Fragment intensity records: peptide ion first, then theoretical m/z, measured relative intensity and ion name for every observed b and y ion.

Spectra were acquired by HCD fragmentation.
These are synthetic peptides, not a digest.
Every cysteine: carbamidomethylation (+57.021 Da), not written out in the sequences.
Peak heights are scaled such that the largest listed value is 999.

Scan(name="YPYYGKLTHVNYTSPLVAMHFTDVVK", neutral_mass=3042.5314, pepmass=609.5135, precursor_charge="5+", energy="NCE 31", ms2={678.871: (999, "y12++"), 573.802: (810, "y10++"), 452.916: (635, "y12+++"), 147.113: (575, "y1"), 524.268: (481, "y9++"), 261.123: (442, "b2"), 630.344: (421, "y11++"), 845.452: (393, "y7"), 668.838: (388, "b11++"), 708.393: (369, "y6"), 423.229: (350, "y7++"), 722.387: (343, "y13++"), 1047.529: (301, "y9"), 246.181: (228, "y2"), 750.370: (225, "b12++"), 173.128: (217, "y3++"), 976.492: (199, "y8"), 345.250: (196, "y3"), 561.324: (192, "y5"), 488.750: (184, "y8++"), 1146.598: (148, "y10"), 844.409: (120, "b14++"), 424.187: (111, "b3"), 800.893: (111, "b13++"), 562.282: (109, "b9++"), 772.911: (104, "y14++"), 874.125: (96, "y23+++"), 446.228: (95, "b11+++"), 611.816: (93, "b10++"), 819.770: (80, "y22+++"), 460.277: (71, "y4"), 911.464: (56, "y16++"), 563.275: (52, "b14+++"), 779.389: (50, "b20+++"), 720.370: (48, "y19+++"), 481.927: (47, "y13+++"), 534.265: (40, "b13+++"), 1356.734: (37, "y12"), 500.582: (36, "b12+++")})

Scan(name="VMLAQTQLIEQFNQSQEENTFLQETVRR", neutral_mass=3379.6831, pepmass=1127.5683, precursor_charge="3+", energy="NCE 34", ms2={1127.546: (999, "y18++"), 231.116: (980, "b2"), 1192.067: (669, "y19++"), 1248.609: (630, "y20++"), 1419.704: (610, "y23++"), 344.200: (465, "b3"), 1305.151: (452, "y21++"), 1369.181: (340, "y22++"), 1519.252: (306, "y25++"), 1483.734: (303, "y24++"), 175.119: (283, "y1"), 1063.517: (278, "y17++"), 989.982: (193, "y16++"), 1575.794: (146, "y26++"), 415.237: (112, "b4"), 761.386: (105, "y12++"), 868.932: (103, "y14++"), 696.865: (87, "y11++"), 932.961: (87, "y15++"), 885.486: (82, "b8"), 772.402: (71, "b7"), 451.264: (67, "y7++"), 531.336: (62, "y4"), 1263.680: (61, "y10"), 543.296: (59, "b5"), 632.344: (54, "y10++")})

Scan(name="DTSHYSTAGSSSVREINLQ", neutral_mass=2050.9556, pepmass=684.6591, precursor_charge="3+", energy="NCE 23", ms2={896.908: (999, "b17++"), 147.076: (771, "y1"), 953.451: (766, "b18++"), 839.887: (383, "b16++"), 260.160: (260, "y2"), 783.345: (167, "b15++"), 718.824: (69, "b14++"), 374.203: (62, "y3"), 772.431: (56, "y6"), 958.532: (44, "y8"), 920.374: (39, "b9"), 604.236: (36, "b5"), 871.500: (34, "y7"), 504.207: (32, "b10++"), 441.173: (26, "b4"), 1045.564: (25, "y9"), 1007.406: (24, "b10"), 792.316: (20, "b7"), 691.268: (19, "b6"), 681.355: (17, "y13++"), 217.082: (17, "b2"), 460.691: (16, "b9++"), 616.330: (15, "y5"), 523.285: (11, "y9++")})

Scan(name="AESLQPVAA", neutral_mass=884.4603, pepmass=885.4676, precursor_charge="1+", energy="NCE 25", ms2={357.213: (999, "y4"), 529.262: (352, "b5"), 796.420: (228, "b8"), 725.383: (196, "b7"), 401.203: (112, "b4"), 485.272: (108, "y5"), 288.119: (104, "b3"), 626.314: (52, "b6"), 685.388: (41, "y7"), 201.087: (29, "b2"), 260.160: (17, "y3"), 598.356: (13, "y6"), 161.092: (8, "y2")})

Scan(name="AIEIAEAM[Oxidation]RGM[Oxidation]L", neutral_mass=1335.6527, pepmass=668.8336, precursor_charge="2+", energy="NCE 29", ms2={314.171: (999, "b3"), 185.128: (776, "b2"), 910.412: (609, "y8"), 839.375: (367, "y7"), 710.332: (270, "y6"), 1023.496: (194, "y9"), 427.255: (166, "b4"), 1152.539: (166, "y10"), 639.295: (141, "y5"), 492.260: (91, "y4"), 498.292: (77, "b5"), 455.710: (53, "y8++"), 279.137: (38, "y2"), 512.252: (37, "y9++"), 627.335: (31, "b6"), 336.159: (27, "y3"), 1058.530: (24, "b10"), 576.773: (21, "y10++"), 1001.508: (21, "b9"), 529.769: (18, "b10++"), 698.372: (15, "b7"), 603.286: (14, "b11++"), 132.102: (13, "y1"), 420.191: (11, "y7++"), 355.670: (10, "y6++"), 501.258: (7, "b9++"), 1205.565: (7, "b11"), 633.315: (6, "y11++"), 845.407: (4, "b8")})

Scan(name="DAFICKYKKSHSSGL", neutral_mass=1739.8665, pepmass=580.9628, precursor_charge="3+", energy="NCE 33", ms2={647.832: (999, "y11++"), 777.909: (997, "y13++"), 704.374: (915, "y12++"), 187.071: (659, "b2"), 132.102: (592, "y1"), 334.140: (396, "b3"), 189.123: (303, "y2"), 715.373: (241, "y7"), 587.278: (167, "y6"), 1006.532: (165, "y9"), 843.468: (119, "y8"), 500.246: (118, "y5"), 567.817: (113, "y10++"), 733.366: (71, "b12++"), 689.850: (70, "b11++"), 276.155: (60, "y3"), 1134.627: (54, "y10"), 503.769: (53, "y9++"), 447.224: (45, "b4"), 621.321: (44, "b10++"), 363.187: (44, "y4")})

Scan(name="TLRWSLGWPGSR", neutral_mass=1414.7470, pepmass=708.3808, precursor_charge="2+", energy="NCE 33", ms2={1000.536: (999, "b8"), 175.119: (951, "y1"), 1045.521: (931, "y9"), 416.225: (925, "y4"), 371.240: (655, "b3"), 859.442: (578, "y8"), 659.326: (549, "y6"), 215.139: (391, "b2"), 772.410: (311, "y7"), 814.457: (259, "b7"), 601.315: (234, "y10++"), 1241.643: (226, "b11"), 602.305: (200, "y5"), 757.436: (130, "b6"), 657.857: (125, "y11++"), 644.352: (121, "b5"), 557.319: (86, "b4"), 1154.611: (74, "b10"), 319.172: (69, "y3"), 262.151: (55, "y2")})